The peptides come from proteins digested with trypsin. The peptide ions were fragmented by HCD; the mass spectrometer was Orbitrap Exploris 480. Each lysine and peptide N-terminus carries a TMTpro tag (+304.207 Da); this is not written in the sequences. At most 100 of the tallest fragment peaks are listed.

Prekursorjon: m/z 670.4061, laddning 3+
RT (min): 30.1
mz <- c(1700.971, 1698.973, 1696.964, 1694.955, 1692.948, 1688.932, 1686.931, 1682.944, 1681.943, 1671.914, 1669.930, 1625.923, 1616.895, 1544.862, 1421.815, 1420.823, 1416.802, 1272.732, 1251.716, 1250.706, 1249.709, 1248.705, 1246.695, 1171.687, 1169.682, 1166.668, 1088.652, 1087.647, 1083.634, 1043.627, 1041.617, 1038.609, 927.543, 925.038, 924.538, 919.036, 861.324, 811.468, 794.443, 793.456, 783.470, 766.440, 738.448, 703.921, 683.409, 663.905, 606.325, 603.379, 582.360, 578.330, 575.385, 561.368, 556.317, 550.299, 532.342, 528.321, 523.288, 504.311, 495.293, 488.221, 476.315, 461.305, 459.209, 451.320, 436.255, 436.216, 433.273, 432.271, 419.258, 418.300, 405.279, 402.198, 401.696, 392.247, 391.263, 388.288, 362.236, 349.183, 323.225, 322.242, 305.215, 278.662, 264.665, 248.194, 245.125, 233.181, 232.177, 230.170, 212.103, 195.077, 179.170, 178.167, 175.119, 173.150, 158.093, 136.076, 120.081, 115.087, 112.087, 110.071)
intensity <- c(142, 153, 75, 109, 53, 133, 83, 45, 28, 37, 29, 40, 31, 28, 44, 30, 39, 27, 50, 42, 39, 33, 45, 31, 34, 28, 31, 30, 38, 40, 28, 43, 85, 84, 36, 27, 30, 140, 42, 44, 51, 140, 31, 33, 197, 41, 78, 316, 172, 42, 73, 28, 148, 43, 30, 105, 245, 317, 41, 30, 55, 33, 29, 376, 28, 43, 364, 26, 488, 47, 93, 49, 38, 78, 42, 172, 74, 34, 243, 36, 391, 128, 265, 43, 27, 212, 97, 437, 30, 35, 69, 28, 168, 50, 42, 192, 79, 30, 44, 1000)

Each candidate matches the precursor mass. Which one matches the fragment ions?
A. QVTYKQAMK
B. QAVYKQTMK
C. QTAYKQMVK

QAVYKQTMK, option B. b and y ions matched in the spectrum: 4 for A, 10 for B and 3 for C.

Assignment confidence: 99%
Assigned peaks: 305.215 -> whole tag, 451.320 -> y1, 433.273 -> b1, 504.311 -> b2, 603.379 -> b3, 683.409 -> y3, 136.076 -> Y immonium, 582.360 -> y2, 766.440 -> b4, 811.468 -> y4, 405.279 -> a1, 575.385 -> a3, 476.315 -> a2, 793.456 -> y4-H2O, 794.443 -> y4-NH3, 663.905 -> b6(2+), 703.921 -> y6(2+), 738.448 -> a4